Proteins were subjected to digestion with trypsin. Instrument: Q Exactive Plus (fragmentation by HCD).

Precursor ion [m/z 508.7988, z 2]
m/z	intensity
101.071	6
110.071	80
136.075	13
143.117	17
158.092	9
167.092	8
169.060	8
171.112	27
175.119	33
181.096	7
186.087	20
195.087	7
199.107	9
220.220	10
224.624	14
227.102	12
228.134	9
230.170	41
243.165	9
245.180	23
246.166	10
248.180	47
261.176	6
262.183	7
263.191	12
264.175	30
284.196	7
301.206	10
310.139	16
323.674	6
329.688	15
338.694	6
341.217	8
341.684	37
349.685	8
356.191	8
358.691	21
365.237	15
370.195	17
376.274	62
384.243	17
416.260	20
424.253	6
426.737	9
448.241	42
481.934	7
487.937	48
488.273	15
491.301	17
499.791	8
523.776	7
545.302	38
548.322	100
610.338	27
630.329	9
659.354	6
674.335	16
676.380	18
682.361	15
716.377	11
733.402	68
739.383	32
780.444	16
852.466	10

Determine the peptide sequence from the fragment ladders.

For precursor m/z 508.7988 and charge 2+: neutral mass 1015.583 Da.

Beginning at water plus a proton (19.018), read the y ions from the C-terminus:
y1 376.274: +357.256 = K(+229.16)
y2 491.301: +115.027 = D
y3 548.322: +57.021 = G
y4 676.380: +128.058 = Q
y5 733.402: +57.022 = G
Last y ion to MH+: 283.19 = unidentified residues

From a start of one proton (1.007), the b ions read from the N-terminal end:
b2 171.112: +170.105 = a gap (could be A + V, or G + L/I, in either order)
b3 284.196: +113.084 = L/I
b4 341.217: +57.021 = G

Together the steps give <170.105>LGQGDK[TMT6plex], with each open stretch written as its mass. Leu and Ile weigh the same, so both are written L.

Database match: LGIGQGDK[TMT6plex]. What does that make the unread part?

LG accounts for the 170.105 gap (calc. 170.106).
Peptide mass: 1015.586 Da (calculated).

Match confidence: high
Marked peaks: 101.07 Q immonium, 143.12 a2, 171.11 b2, 228.13 int GIG, 230.17 tag ion, 284.20 b3, 329.69 y4-H2O^2+, 338.69 y4^2+, 341.22 b4, 356.19 int GIGQ, 358.69 y5-NH3^2+, 376.27 y1, 491.30 y2, 499.79 precursor-H2O^2+, 548.32 y3, 659.35 y4-NH3, 676.38 y4, 716.38 y5-NH3, 733.40 y5